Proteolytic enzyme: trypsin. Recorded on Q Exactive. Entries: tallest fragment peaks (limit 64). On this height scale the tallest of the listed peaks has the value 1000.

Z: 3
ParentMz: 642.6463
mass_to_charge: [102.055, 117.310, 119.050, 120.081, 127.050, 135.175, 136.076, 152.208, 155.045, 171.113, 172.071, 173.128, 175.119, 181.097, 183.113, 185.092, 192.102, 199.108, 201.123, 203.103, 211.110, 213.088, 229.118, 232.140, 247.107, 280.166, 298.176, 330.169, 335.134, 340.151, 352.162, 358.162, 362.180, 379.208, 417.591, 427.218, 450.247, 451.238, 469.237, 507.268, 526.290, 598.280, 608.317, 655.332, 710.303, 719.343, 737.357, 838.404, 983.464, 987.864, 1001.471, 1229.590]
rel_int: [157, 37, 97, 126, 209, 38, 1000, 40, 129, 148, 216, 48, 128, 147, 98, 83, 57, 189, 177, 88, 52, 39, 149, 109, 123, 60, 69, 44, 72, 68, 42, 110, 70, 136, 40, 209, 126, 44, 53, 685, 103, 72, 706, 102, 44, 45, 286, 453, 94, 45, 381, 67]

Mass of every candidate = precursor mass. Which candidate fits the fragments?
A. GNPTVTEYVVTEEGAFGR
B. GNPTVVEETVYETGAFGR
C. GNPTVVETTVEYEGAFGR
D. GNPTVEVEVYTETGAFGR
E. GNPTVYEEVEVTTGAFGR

GNPTVEVEVYTETGAFGR, choice D. Matched fragment ions of the b and y series: 7 for A, 10 for B, 8 for C, 13 for D and 8 for E.

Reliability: 99%
Fragment ions: immonium Y (136.076), y6 (608.317), y5 (507.268), y8 (838.404), y9 (1001.471), y7 (737.357), b2 (172.071), internal-PTVE (427.218), internal-PT (199.108), internal-TV (201.123), immonium E (102.055), internal-VE (229.118), internal-PT-CO (171.113), internal-PT-H2O (181.097), y3 (379.208), b2-NH3 (155.045), y1 (175.119), immonium F (120.081), y4 (450.247), internal-EVE (358.162), y2 (232.140), internal-PTVEV (526.290), internal-PTVEVE (655.332), internal-TV-H2O (183.113), y9-H2O (983.464), b6 (598.280), y3-NH3 (362.180), internal-PTV (298.176), internal-EVE-H2O (340.151), y11 (1229.590), internal-PTV-H2O (280.166), b5 (469.237), internal-VE-H2O (211.110), internal-TV-CO (173.128), y7-H2O (719.343), internal-TVE (330.169), b4-H2O (352.162)